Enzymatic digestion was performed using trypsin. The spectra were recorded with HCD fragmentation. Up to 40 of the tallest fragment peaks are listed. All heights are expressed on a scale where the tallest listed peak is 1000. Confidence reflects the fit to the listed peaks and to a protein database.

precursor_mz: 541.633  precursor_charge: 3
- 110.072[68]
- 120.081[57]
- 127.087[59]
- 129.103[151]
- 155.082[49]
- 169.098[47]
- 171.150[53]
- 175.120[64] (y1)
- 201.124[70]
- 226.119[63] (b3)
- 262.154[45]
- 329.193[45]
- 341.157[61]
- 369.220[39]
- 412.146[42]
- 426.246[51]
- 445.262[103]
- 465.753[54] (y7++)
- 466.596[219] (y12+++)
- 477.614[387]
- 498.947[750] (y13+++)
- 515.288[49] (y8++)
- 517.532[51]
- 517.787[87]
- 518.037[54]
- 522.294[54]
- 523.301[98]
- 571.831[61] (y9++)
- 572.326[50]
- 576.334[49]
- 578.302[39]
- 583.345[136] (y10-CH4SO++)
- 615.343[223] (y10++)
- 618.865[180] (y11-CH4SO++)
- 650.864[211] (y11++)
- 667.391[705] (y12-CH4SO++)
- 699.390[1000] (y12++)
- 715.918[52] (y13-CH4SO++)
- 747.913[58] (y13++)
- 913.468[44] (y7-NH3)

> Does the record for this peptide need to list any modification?
Yes, this peptide carries oxidation on M11.

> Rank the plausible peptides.
AGPPASIVPLM[Oxidation]RQNR
Assignment confidence: 99%
Alternatives: nothing close